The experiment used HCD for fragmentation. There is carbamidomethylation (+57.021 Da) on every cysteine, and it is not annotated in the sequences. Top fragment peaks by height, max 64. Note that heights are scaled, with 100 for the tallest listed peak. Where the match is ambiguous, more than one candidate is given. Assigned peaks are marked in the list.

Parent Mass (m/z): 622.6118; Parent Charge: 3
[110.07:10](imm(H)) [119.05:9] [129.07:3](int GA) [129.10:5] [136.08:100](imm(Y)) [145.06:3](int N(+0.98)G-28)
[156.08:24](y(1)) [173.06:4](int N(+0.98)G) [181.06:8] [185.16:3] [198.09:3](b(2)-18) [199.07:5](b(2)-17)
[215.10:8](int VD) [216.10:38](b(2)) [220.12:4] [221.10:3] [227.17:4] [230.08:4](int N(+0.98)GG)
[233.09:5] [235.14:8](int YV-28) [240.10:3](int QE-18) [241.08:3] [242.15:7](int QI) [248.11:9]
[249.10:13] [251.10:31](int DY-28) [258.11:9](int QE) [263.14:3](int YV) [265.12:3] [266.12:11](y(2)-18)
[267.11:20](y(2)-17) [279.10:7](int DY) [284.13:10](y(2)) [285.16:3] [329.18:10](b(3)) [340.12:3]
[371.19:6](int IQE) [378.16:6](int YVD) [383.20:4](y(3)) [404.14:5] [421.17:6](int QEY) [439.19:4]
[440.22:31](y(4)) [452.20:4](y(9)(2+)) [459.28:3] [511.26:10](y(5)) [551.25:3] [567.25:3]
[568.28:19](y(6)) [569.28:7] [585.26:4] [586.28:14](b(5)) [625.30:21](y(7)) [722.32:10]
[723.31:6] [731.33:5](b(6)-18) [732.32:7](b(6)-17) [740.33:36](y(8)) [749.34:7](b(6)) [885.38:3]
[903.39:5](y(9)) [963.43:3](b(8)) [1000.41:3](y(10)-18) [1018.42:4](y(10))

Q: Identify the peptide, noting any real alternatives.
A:
- SQIQEYVDYN(+0.98)GGAGVQH (99%)

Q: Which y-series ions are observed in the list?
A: y1, y2, y3, y4, y5, y6, y7, y8, y9 and y10.

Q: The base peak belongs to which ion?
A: The annotation at m/z 136.08 is imm(Y), which stands for the immonium ion of tyrosine.

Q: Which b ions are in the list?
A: b2, b3, b5, b6 and b8.